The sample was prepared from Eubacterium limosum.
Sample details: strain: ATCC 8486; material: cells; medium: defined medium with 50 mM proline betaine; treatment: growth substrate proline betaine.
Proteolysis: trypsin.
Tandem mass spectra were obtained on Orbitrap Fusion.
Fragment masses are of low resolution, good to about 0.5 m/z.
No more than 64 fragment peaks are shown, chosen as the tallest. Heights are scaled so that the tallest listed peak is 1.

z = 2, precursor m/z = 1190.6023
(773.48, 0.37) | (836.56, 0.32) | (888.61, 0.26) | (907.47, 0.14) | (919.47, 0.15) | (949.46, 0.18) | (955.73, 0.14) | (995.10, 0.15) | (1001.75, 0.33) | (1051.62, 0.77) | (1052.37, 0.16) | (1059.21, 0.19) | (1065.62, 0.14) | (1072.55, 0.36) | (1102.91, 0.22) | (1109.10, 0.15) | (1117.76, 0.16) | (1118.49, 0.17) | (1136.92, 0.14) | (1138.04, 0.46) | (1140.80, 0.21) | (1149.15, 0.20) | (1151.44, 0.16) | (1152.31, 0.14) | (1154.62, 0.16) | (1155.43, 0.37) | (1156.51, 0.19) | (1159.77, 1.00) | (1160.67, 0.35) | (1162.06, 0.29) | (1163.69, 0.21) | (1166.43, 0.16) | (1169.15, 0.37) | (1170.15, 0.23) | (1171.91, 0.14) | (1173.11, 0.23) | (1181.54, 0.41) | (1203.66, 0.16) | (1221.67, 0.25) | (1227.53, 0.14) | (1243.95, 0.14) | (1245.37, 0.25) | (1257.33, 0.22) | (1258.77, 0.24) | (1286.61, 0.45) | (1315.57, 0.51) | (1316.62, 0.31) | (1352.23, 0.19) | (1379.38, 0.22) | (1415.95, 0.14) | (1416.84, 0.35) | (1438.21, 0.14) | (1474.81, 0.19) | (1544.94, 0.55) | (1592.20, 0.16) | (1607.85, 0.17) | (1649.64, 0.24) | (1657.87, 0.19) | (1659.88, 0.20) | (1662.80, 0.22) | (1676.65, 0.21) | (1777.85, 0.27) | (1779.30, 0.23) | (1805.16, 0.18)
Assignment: DYPAEFIQTGVSAIDGLN[Deamidated]TLVR
Confidence in the match: 95%
PTMs: deamidation on N18 | Error: -2.4 ppm | Cleavages seen: 13 of 21 | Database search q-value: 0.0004 | Measured neutral mass: 2379.190 Da | Stretches of unproven order: D1-Y2, P3-E5, G16-L17, N18-R22
Assigned peaks:
773.48  y7
888.61  y8
1001.75  y9
1072.55  y10
1159.77  y11
1258.77  y12
1315.57  y13
1416.84  y14
1544.94  y15
1657.87  y16
1805.16  y17
1051.62  y20++
836.56  b7
1065.62  b9
1221.67  b11
1607.85  b15
1777.85  b17
1203.66  b11-H2O
1474.81  b14-H2O
1181.54  p-H2O++
1160.67  y11 isotope
1316.62  y13 isotope